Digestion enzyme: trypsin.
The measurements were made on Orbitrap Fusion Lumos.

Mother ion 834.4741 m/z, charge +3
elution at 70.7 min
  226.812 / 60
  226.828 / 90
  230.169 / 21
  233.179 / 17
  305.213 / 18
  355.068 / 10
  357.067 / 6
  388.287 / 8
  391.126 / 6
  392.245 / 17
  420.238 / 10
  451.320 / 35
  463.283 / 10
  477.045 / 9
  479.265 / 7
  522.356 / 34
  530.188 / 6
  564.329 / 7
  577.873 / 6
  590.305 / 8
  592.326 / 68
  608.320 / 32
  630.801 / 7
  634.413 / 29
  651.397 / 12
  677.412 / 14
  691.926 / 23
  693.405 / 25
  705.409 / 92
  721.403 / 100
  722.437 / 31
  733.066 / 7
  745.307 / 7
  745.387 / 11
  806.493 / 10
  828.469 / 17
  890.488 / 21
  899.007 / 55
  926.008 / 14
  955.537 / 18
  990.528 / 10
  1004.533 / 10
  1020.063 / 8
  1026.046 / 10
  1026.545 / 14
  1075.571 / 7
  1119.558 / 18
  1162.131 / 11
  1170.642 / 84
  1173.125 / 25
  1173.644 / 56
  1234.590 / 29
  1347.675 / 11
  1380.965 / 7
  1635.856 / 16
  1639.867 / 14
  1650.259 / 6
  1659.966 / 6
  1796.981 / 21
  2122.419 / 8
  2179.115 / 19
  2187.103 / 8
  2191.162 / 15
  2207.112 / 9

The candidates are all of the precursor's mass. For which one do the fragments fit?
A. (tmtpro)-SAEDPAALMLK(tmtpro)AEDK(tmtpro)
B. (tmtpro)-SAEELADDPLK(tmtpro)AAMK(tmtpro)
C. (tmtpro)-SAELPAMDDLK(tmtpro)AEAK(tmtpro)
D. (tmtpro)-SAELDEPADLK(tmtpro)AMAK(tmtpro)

C, which is (tmtpro)-SAELPAMDDLK(tmtpro)AEAK(tmtpro). Compare the matched b and y ions: 7 for A, 7 for B, 23 for C and 12 for D.

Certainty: 99%
Marked peaks:
mz,ion
705.409,b4
592.326,b3
899.007,y11++
451.320,y1
522.356,y2
722.437,y4
1234.590,b9
634.413,y6++
691.926,y7++
1796.981,y11
890.488,b11++
305.213,whole tag
1119.558,b8
955.537,y12++
392.245,b1
828.469,prec-H2O+++
1026.545,b14++ iso1
677.412,a4
926.008,b12++
651.397,y3
1347.675,b10
990.528,b13++
463.283,b2
1004.533,b7
1026.046,b14++
1020.063,y13++
564.329,a3
577.873,y5++
530.188,internal-PAMDD